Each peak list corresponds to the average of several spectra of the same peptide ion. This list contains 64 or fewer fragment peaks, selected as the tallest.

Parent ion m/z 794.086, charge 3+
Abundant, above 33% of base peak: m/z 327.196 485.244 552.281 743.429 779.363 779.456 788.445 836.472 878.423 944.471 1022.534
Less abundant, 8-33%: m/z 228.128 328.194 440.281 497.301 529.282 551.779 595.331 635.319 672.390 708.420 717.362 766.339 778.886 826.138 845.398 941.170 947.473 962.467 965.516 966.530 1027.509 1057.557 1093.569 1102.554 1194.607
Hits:
1) NLVLGSC[Carbamidomethyl]TVLETAGEGALATLYK - 0.99
Modifications: carbamidomethylation on C7 | Stretches of unproven order: N1-L2, S6-T8, A19-K23
Peak assignments: 228.128 [b(2)], 327.196 [b(3)], 328.194 [b(3) M+1], 440.281 [b(4)], 497.301 [b(5)], 595.331 [y(5)], 708.420 [y(6)], 779.456 [y(7)], 836.472 [y(8)], 845.398 [b(8)], 944.471 [b(9)], 962.467 [y(19)-NH3 2+], 965.516 [y(9)], 1022.534 [y(10)], 1027.509 [y(20) 2+], 1057.557 [b(10)], 1093.569 [y(11)], 1194.607 [y(12)]

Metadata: The sample derives from Zea mays. The technique used to fragment the peptides was CID.